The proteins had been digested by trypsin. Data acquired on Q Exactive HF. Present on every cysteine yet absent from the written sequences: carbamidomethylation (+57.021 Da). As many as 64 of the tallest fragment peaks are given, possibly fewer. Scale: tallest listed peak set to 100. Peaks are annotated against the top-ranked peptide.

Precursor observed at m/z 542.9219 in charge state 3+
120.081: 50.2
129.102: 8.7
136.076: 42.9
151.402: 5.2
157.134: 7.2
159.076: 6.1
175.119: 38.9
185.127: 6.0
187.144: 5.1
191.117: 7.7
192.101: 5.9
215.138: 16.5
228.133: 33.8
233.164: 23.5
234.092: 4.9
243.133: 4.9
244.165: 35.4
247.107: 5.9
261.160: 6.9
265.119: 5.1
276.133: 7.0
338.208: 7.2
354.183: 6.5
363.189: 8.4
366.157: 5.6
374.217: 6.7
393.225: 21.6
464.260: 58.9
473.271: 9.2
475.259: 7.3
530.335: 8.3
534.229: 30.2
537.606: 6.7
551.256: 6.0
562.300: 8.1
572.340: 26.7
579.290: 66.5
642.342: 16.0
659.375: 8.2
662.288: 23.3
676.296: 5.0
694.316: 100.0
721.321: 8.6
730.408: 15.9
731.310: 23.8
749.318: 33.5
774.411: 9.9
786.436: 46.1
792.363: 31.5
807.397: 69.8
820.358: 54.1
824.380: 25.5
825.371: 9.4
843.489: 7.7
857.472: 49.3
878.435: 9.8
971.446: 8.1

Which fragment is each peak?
[(175.119, "y1 +R"), (393.225, "y3 +FA"), (464.260, "y4 +A"), (579.290, "y5 +D"), (694.316, "y6 +D"), (807.397, "y7 +L"), (878.435, "y8 +A"), (534.229, "b4"), (662.288, "b5 +Q"), (749.318, "b6 +S"), (820.358, "b7 +A"), (676.296, "y6-H2O"), (731.310, "b6-H2O"), (366.157, "b6-H2O^2+"), (721.321, "a6"), (792.363, "a7"), (157.134, "internal-AL-CO"), (159.076, "internal-SA"), (185.127, "internal-AL"), (120.081, "imm. F")]

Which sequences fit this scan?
{"FRDDQSALDDAFAR": "secure"}
Another precursor seems to contribute: GGIADVVSAAPK, 2+, precursor 542.80. Ions: b3 228.133, y2 244.165, y5 473.271, y6 572.340, y8 786.436, y9 857.472